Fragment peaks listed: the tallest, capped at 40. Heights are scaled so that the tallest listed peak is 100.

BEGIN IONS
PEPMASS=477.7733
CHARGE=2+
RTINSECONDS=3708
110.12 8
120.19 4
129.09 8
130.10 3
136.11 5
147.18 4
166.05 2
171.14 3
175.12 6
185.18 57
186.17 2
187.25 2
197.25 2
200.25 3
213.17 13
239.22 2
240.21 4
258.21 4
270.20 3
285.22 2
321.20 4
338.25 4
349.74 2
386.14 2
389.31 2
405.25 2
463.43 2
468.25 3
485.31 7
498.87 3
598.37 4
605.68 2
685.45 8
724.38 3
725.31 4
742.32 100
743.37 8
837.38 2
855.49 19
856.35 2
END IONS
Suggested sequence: VLGSLFYR
Chance of being right: 0.99
Other contenders: nothing close
Modifications: none; Elemental formula: C46H71N11O11; Mass error: -1.5 ppm; Share of listed intensity explained: 79%; Backbone bonds with an ion: 7 of 7; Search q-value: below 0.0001; Precursor neutral mass: 953.532 Da; Order taken from the database: none
Explained peaks: y6 at 742.32, a2 at 185.18, y7 at 855.49, b2 at 213.17, y6 iso1 at 743.37, y5 at 685.45, y3 at 485.31, y1 at 175.12, Imm-Y at 136.11, y4 at 598.37, y2-NH3 at 321.20, Imm-F at 120.19, y6-NH3 at 725.31, y2 at 338.25, y3-NH3 at 468.25, y6-H2O at 724.38, b3 at 270.20, y7 iso1 at 856.35

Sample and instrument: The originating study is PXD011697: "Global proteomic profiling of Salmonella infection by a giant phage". The biological material was derived from Salmonella phage SPN3US. The protease used was trypsin. What were the spectra measured on? Orbitrap Fusion Lumos. Fragment m/z values are accurate only to about 0.5.